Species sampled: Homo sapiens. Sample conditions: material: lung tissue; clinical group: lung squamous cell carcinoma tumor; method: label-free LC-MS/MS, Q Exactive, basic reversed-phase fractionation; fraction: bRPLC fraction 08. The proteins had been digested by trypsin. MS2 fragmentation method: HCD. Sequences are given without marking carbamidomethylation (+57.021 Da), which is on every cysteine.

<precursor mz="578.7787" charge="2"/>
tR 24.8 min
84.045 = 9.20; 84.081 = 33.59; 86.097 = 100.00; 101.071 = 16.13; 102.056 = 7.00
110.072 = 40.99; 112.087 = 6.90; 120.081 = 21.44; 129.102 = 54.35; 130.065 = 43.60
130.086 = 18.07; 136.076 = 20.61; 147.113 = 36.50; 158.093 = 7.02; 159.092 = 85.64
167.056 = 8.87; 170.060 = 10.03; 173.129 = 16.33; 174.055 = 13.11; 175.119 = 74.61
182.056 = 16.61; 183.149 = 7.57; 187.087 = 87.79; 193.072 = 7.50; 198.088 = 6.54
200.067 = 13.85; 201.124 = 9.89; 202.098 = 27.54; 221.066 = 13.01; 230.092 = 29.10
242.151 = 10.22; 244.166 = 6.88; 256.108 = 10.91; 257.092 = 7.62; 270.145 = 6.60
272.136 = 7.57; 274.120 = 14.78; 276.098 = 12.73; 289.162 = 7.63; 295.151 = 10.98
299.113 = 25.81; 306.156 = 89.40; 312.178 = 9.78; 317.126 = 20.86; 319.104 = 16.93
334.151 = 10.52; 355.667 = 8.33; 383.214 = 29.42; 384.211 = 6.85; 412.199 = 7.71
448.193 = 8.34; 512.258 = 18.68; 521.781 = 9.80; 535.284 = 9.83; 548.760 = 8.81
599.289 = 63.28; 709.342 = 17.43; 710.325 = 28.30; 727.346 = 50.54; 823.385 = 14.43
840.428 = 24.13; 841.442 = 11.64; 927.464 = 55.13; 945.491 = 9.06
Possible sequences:
1. (carb)-WSLQSEAHR, probability 0.99
Mods: carbamylation on the N-terminus
Calculated monoisotopic mass: 1155.5421 Da
Intensity explained: 54%
Cleavages seen: 8 of 8
Protein: Fascin (FSCN1, Q16658)
Observed mass: 1155.543 Da
Annotated peaks: {"imm(E-H2O)": 84.045, "imm(L/I)": 86.097, "imm(Q)": 101.071, "imm(E)": 102.056, "imm(H)": 110.072, "imm(R-NH3)": 112.087, "y(1)-NH3": 158.093, "imm(W)": 159.092, "internal SL-CO": 173.129, "y(1)": 175.119, "internal SL": 201.124, "a(1)": 202.098, "b(1)": 230.092, "internal LQ": 242.151, "y(2)-NH3": 295.151, "b(2)-H2O": 299.113, "y(2)": 312.178, "b(2)": 317.126, "y(6)-NH3^2+": 355.667, "y(3)": 383.214, "b(3)-H2O": 412.199, "y(4)": 512.258, "y(5)": 599.289, "y(6)-H2O": 709.342, "y(6)-NH3": 710.325, "y(6)": 727.346, "y(7)": 840.428, "y(8)": 927.464}